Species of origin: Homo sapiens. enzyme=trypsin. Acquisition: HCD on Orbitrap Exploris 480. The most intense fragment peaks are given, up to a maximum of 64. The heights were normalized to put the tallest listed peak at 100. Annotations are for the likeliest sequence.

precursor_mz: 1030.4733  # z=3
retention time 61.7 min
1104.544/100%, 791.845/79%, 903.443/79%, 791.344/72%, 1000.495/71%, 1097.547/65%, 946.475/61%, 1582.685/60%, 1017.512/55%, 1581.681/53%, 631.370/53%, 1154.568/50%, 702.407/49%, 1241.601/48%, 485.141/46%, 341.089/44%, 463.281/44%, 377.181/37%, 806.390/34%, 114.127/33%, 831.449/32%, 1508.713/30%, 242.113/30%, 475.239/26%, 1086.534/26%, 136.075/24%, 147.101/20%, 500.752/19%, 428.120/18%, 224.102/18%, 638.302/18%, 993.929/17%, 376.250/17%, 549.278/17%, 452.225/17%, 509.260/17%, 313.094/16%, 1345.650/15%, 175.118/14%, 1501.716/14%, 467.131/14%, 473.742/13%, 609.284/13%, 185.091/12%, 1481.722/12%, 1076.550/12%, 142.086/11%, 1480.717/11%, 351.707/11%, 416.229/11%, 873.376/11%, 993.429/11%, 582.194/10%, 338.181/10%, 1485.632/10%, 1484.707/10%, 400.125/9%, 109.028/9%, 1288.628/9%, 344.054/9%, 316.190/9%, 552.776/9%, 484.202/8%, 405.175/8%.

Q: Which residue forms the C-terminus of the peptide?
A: R (arginine).

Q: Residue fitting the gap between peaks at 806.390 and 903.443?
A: A gap of 97.053 fits proline (P), residue mass 97.053.

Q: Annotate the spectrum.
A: {"immonium Y": 136.075, "y1": 175.118, "int(SP)": 185.091, "int(PSG-H2O)": 224.102, "int(PSG)": 242.113, "int(PY[+79.9663]-CO)": 313.094, "y2": 338.181, "int(PY[+79.9663])": 341.089, "b1": 376.250, "int(PSGY)": 405.175, "int(PY[+79.9663]S)": 428.120, "y7 2+": 452.225, "b2": 463.281, "y3": 475.239, "int(PAAED)": 484.202, "int(PY[+79.9663]SG)": 485.141, "y8 2+": 500.752, "y9 2+": 549.278, "int(PY[+79.9663]SGP)": 582.194, "b4": 631.370, "y4": 638.302, "b5": 702.407, "y13 2+": 791.344, "y13 2+ iso1": 791.845, "y6": 806.390, "b6": 831.449, "y7": 903.443, "b7": 946.475, "y17 2+": 993.429, "y17 2+ iso1": 993.929, "y8": 1000.495, "b8": 1017.512, "a9": 1076.550, "b9-H2O": 1086.534, "y9": 1097.547, "b9": 1104.544, "y10": 1154.568, "y11": 1241.601, "b11": 1288.628, "b12": 1345.650, "a13": 1480.717, "a13 iso1": 1481.722, "b13": 1508.713, "y13": 1581.681, "y13 iso1": 1582.685}

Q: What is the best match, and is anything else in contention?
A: {"[+304.2071]-ASPAAEDASPSGYPY[+79.9663]SGPPPPAYHYR": "95%"}

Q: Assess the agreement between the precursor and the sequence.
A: We calculate m/z 1030.4716, so the error is +1.7 ppm.

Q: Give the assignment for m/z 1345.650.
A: m/z 1345.650, ion b12, the first 12 residues (ASPAAEDASPSG), charge 1+.

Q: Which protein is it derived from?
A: USP6 N-terminal-like protein (USP6NL, Q92738), residues 790 to 815.

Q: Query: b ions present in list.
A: b1, b2, b4, b5, b6, b7, b8, b9, b11, b12 and b13.